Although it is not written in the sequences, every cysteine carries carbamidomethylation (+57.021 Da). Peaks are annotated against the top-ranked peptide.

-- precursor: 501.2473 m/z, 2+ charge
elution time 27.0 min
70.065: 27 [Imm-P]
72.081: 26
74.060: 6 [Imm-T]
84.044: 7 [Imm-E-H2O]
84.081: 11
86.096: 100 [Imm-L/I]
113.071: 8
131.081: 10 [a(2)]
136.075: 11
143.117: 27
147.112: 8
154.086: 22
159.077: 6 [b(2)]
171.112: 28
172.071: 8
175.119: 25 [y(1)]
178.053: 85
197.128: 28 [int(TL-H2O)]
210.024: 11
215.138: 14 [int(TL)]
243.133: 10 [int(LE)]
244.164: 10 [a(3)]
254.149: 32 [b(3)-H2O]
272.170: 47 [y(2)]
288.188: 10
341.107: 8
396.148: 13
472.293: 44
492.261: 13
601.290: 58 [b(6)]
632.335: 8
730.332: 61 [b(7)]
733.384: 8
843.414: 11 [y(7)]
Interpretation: GTLEEAEPR, near certain, 99%
Modified residues: none | Calculated mass: 1000.4825 Da | Explained intensity: 57% | Protein: Glycosyl hydrolase (RAM_15145, A0A9R0NVP6) | Protein's organism: Amycolatopsis mediterranei | Neutral mass: 1000.480 Da | Residues the ladder does not order: G1-T2, L3-A6

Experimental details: The sample derives from Amycolatopsis mediterranei S699. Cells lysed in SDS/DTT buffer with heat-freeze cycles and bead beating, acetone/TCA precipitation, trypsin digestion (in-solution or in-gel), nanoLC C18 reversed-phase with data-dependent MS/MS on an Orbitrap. The sample: material: cells. Peptides were generated by digestion with trypsin. For these measurements the instrument was Q Exactive.